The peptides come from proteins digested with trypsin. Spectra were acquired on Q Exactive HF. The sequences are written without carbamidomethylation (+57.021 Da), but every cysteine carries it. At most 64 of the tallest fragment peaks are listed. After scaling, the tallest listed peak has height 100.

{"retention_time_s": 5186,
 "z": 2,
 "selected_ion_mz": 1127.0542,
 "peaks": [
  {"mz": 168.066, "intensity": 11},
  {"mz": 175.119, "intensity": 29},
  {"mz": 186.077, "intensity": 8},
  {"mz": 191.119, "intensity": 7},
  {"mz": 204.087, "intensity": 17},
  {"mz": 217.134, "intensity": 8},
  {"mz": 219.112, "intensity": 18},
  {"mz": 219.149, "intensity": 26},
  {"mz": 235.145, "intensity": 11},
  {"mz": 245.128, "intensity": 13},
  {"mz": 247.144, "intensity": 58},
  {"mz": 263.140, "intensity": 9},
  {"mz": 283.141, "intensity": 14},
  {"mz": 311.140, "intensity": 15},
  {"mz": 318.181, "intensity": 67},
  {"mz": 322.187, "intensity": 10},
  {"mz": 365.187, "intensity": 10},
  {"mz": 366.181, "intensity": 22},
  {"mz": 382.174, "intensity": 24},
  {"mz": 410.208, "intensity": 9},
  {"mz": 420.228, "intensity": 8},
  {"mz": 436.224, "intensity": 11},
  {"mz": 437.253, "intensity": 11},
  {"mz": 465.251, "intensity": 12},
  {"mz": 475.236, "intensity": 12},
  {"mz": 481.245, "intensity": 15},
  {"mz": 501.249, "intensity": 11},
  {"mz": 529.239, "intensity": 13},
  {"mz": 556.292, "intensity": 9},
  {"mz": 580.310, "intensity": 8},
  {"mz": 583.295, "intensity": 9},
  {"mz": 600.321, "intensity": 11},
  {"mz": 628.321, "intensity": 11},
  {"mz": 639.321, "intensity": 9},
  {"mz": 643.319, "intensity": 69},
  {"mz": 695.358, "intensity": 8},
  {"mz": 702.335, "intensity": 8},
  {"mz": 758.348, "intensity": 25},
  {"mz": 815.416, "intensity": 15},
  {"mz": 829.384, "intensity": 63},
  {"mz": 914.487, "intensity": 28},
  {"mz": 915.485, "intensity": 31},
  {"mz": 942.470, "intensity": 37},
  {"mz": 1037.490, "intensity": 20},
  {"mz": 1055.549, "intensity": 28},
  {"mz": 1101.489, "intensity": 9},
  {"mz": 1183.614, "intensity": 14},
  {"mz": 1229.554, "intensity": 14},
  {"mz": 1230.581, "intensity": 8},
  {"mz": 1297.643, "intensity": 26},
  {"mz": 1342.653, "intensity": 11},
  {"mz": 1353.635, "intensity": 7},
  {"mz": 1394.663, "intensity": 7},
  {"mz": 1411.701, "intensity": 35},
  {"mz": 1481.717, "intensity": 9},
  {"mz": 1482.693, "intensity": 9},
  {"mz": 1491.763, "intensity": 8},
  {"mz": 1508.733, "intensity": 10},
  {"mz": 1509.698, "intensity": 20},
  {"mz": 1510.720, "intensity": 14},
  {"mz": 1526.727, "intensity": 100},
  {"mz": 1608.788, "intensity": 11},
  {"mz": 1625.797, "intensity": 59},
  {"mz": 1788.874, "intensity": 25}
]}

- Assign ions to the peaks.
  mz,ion
175.119,y1
191.119,int FA-CO
219.112,int FA
219.149,a2
235.145,int YV-CO
247.144,b2
263.140,int YV
311.140,int FY
318.181,b3
322.187,y2
366.181,int FAF
382.174,int AFY
410.208,int FYV
437.253,a4
465.251,b4
481.245,int AFYV
556.292,y4
600.321,a5
628.321,b5
643.319,y5
758.348,y6
829.384,y7
942.470,y8
1055.549,y9
1183.614,y10
1297.643,y11
1394.663,y12-NH3
1411.701,y12
1509.698,y13-NH3
1526.727,y13
1625.797,y14
1788.874,y15

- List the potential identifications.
  1) VFAFYVN[Deamidated]NNQLIADSSFFR 98%

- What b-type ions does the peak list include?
  b2, b3, b4 and b5.